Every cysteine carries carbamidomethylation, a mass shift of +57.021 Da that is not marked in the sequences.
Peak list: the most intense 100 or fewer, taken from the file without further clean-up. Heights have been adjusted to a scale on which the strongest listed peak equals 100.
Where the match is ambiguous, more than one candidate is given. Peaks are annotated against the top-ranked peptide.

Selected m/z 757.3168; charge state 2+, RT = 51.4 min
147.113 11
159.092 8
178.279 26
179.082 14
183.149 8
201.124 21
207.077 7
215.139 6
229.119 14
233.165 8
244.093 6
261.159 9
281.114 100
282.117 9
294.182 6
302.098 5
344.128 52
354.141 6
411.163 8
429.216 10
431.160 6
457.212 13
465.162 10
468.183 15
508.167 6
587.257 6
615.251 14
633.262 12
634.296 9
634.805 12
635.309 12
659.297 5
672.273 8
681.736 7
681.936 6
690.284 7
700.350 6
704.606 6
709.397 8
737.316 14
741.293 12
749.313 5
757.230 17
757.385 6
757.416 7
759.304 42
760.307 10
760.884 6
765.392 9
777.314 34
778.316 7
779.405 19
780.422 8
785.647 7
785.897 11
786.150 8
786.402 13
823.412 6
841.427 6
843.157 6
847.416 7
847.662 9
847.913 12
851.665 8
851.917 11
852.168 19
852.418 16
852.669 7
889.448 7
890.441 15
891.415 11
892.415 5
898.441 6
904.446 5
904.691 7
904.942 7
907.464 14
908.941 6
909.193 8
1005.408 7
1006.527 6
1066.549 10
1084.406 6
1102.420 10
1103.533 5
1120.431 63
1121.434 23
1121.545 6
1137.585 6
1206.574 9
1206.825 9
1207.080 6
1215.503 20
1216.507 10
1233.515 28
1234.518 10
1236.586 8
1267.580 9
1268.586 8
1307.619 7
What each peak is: 281.11 -> y2 | 737.32 -> y6 | 244.09 -> b3 | 633.26 -> b8 | 690.28 -> b9 | 777.31 -> b10 | 1005.41 -> b12 | 1120.43 -> b13 | 1233.52 -> b14 | 354.14 -> b5-18 | 411.16 -> b6-18 | 468.18 -> b7-18 | 615.25 -> b8-18 | 672.27 -> b9-18 | 759.30 -> b10-18 | 1102.42 -> b13-18 | 1215.50 -> b14-18 | 344.13 -> PMD internal | 431.16 -> SPMD internal | 457.21 -> PMDI internal | 282.12 -> y2+i | 760.31 -> b10-18+i | 778.32 -> b10+i | 1121.43 -> b13+i | 1216.51 -> b14-18+i | 1234.52 -> b14+i
Proposed sequence: EGGAGGGFGSPMDIFD
P(correct): 99%
Modified residues: none
Molecular formula: C65H92N16O24S
Monoisotopic mass: 1512.6191 Da
Mass error: -0.0 ppm
Share of listed intensity explained: 45%
Bond coverage: 7 of 15
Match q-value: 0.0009
Cleavage: one end was not made by the enzyme
Residues the ladder does not order: E1-G3, A4-F8, P11-M12, F15-D16

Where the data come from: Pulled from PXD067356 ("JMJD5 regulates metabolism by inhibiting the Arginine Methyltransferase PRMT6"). Species listed for the study: Homo sapiens and Mus musculus. Conditions of this sample: genotype: JMJD5 catalytically dead mutant. Peptides were generated by digestion with trypsin. Acquired on Orbitrap Fusion Lumos with HCD.